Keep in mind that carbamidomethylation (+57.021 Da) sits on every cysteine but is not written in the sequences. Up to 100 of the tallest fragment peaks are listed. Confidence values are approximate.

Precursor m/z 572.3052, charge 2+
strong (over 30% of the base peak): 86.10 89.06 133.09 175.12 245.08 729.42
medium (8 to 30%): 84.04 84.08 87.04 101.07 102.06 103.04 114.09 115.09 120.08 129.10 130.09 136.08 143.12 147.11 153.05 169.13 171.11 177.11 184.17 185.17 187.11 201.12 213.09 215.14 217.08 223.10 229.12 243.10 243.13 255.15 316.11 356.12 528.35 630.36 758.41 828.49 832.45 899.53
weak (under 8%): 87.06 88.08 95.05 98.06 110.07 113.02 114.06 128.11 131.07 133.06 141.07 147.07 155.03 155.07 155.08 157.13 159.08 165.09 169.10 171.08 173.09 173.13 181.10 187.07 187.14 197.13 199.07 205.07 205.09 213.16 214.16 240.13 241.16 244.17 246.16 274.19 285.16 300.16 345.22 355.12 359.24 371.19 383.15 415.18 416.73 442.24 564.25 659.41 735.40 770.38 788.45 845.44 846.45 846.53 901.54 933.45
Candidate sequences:
#1 DEAVVE[Methyl]QIAR | 85%
Mods: methylation on E6
Formula: C48H82N14O18
Monoisotopic mass: 1142.5932 Da
Matched intensity: 34%
Bond coverage: 7 of 9
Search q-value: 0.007
Protein: Myb-binding protein 1A (Mybbp1a, Q7TPV4)
Protein's organism: Mus musculus
Peak annotations: 175.12 y1+, 246.16 y2+, 359.24 y3+, 630.36 y5+, 729.42 y6+, 828.49 y7+, 899.53 y8+, 245.08 b2+, 316.11 b3+, 415.18 b4+, 217.08 a2+, 300.16 EAV internal, 371.19 VE[Methyl]Q internal, 84.04 imm. E-H2O, 86.10 imm. L/I, 101.07 imm. Q, 102.06 imm. E

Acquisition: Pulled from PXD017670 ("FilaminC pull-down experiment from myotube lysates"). Species listed for the study: Homo sapiens and Mus musculus. Pull-down study testing whether FILIP1 and other myotube proteins bind differently to two filamin C (FLNc) fragments. His-tagged FLNc domains 1-3 and domains 18-21 on Ni-NTA beads were used as bait in lysates of differentiated mouse C2 myotubes, with empty beads as control; one gel band per lane was analysed. The sample: strain: C2 myotubes; material: myotube lysate pull-down eluate (gel band). The peptides result from digestion with trypsin. What were the spectra measured on? Q Exactive. Processing: isotope clusters collapsed and converted to charge 1; other peaks left as measured.